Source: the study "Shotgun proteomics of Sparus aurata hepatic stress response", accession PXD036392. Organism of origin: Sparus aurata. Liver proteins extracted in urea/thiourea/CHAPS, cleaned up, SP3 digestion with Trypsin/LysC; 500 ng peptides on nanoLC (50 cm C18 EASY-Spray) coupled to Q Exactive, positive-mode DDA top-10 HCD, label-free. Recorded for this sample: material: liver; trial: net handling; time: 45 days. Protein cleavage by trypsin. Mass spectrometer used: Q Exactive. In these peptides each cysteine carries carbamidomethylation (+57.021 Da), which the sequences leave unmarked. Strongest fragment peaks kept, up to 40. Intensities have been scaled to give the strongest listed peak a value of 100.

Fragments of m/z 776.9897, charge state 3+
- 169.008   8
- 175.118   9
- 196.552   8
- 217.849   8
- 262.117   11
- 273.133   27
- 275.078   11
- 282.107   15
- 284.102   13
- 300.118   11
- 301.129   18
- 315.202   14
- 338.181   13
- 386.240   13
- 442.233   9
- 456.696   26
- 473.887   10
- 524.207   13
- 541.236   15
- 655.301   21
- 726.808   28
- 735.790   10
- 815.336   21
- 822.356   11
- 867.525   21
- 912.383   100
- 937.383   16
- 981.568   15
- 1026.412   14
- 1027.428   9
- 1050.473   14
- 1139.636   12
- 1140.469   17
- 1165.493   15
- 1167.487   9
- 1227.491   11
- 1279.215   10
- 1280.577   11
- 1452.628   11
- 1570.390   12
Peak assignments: y(1)+ +R 175.118; y(2)+ +Y 338.181; y(5)+ +SET 655.301; y(6)+ +C 815.336; y(7)+ +P 912.383; y(7)++ 456.696; y(9)+ +NN 1140.469; y(10)+ +S 1227.491; y(13)+ +PGA 1452.628; y(13)++ 726.808; b(2)+ +NW 301.129; b(2)-NH3+ 284.102; a(2)+ 273.133; int GFG 262.117; int PGASNN 541.236
Proposed peptide: NWDAGFGEPGASNNPCSETYR 0.99
Matched intensity: 54% | Backbone bonds with an ion: 9 of 20 | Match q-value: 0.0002 | Precursor neutral mass: 2327.947 Da | Stretches of unproven order: N1-W2, D3-E8, P9-A11, S17-T19